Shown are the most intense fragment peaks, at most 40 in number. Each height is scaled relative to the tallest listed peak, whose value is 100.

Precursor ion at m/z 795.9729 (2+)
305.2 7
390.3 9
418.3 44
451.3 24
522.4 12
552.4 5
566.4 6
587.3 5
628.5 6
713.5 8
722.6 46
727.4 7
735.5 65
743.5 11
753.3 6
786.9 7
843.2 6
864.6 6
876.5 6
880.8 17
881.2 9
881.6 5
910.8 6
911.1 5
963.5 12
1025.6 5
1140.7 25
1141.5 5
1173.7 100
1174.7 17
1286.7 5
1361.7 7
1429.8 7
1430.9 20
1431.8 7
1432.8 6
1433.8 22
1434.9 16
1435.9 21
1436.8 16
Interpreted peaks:
mz,ion
390.3,a1
418.3,b1
451.3,y1
566.4,y2
587.3,y7^2
628.5,b3
713.5,y3
786.9,prec-H2O^2
876.5,y4
963.5,y5
1025.6,b6
1140.7,b7
1141.5,b7+i
1173.7,y7
1174.7,y7+i
Best candidate: [TMTpro]-LPLSYFDK[TMTpro]
Estimated confidence: almost certain, 99%
PTMs: a TMTpro tag on the N-terminus and a TMTpro tag on K8
Molecular formula: C64[13C]14H121N11[15N]4O19
Precursor mass error: -0.1 ppm
Matched intensity: 45%
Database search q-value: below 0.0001
Precursor neutral mass: 1589.931 Da

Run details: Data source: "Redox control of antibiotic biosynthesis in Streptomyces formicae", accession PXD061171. Species sampled: Streptomyces formicae. Experimental condition: material: whole-cell biomass; medium: SFM agar; time: 5 days growth. The proteins were cleaved with trypsin. Instrument and fragmentation method: Orbitrap Eclipse, CID. Fragments were measured at unit resolution, so match them within 0.5 m/z.